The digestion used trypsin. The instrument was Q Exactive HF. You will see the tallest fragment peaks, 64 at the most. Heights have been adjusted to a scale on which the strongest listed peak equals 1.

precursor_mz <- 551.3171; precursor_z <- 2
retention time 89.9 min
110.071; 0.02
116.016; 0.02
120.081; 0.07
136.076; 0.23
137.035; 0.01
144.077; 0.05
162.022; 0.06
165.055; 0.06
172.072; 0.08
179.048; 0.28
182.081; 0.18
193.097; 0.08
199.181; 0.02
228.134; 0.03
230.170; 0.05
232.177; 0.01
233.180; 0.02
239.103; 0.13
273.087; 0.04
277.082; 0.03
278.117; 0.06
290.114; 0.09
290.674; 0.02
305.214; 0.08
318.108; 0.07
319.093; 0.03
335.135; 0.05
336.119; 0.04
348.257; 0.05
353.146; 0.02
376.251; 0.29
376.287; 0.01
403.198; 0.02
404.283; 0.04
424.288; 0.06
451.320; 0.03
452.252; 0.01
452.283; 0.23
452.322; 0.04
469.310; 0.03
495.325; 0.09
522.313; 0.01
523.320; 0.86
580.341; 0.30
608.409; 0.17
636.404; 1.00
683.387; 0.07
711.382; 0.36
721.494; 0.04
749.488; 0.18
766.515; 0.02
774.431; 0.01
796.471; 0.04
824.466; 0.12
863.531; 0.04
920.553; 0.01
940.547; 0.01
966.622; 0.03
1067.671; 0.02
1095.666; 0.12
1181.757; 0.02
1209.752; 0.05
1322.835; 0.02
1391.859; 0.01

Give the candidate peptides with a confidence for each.
  (+304.21)-AFLINGY - fairly confident

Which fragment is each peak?
182.08 [y1], 239.10 [y2], 353.15 [y3], 376.25 [b1], 523.32 [b2], 636.40 [b3], 749.49 [b4], 863.53 [b5], 920.55 [b6], 335.14 [y3-H2O], 336.12 [y3-NH3], 348.26 [a1], 495.33 [a2], 608.41 [a3], 721.49 [a4], 144.08 [internal NG-CO], 172.07 [internal NG], 228.13 [internal IN], 120.08 [imm. F], 136.08 [imm. Y], 305.21 [intact tag]

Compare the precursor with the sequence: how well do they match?
+0.5 ppm, based on a calculated m/z of 551.3168.

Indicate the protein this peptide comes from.
Ankyrin repeat and sterile alpha motif domain-containing protein 1B (Anks1b, P0C6S7), residues 904 to 910 (other genes whose proteins hold it: 3).

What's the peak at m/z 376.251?
m/z 376.251, ion b1, the first residue (A), charge 1+.

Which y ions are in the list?
y1, y2 and y3.